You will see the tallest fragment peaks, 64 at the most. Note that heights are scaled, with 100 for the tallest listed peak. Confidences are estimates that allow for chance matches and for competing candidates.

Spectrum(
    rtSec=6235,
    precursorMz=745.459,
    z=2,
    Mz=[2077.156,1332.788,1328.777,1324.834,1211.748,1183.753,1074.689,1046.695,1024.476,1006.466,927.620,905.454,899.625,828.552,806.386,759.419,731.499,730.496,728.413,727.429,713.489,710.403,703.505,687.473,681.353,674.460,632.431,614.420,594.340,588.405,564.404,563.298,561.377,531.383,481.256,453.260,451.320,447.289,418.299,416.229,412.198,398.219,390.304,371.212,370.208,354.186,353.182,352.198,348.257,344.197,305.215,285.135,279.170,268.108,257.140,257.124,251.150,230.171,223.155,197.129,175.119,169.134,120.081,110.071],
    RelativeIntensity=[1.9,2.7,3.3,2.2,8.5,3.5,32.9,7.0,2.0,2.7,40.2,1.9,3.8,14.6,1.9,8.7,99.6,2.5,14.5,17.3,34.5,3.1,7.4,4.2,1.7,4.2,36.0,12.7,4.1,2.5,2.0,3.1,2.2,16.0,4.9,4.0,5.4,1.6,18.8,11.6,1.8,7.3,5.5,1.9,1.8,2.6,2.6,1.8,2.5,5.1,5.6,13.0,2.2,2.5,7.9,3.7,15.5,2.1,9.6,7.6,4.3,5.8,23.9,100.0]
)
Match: (+304.21)-IITVPVFHLF
ID confidence: 99%
Calculated monoisotopic mass: 1488.9029 Da
Explained intensity: 84%
Bond coverage: 9 of 9
Termini: one end was not made by the enzyme
Residues the ladder does not order: none
Explained peaks: {"imm. H": 110.071, "b4": 731.499, "b6": 927.620, "b3": 632.431, "b4-18": 713.489, "b7": 1074.689, "imm. F": 120.081, "b1": 418.299, "b2": 531.383, "HL internal": 251.150, "b5": 828.552, "FH internal": 285.135, "b3-18": 614.420, "y3": 416.229, "HL-28 internal": 223.155, "y6": 759.419, "b8": 1211.748, "FH-28 internal": 257.140, "VP internal": 197.129, "a4": 703.505, "y3-18": 398.219, "a7": 1046.695, "VP-28 internal": 169.134, "whole tag": 305.215, "a1": 390.304, "PVF internal": 344.197, "PVFH internal": 481.256, "PVFHL internal": 594.340, "a6": 899.625, "a8": 1183.753, "y4": 563.298, "y2": 279.170, "b9": 1324.834}

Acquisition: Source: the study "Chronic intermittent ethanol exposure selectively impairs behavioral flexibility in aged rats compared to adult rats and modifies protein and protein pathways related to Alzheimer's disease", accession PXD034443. Material from Rattus norvegicus was analysed. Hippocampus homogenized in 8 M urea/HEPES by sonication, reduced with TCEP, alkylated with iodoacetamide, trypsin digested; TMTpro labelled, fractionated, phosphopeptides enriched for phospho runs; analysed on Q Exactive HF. Sample conditions: material: hippocampus; time: aged (70 weeks old at start); tmt mix: ethanol gavage and water gavage rats; fraction: 4. The proteins were cleaved with trypsin. Spectra from Q Exactive HF.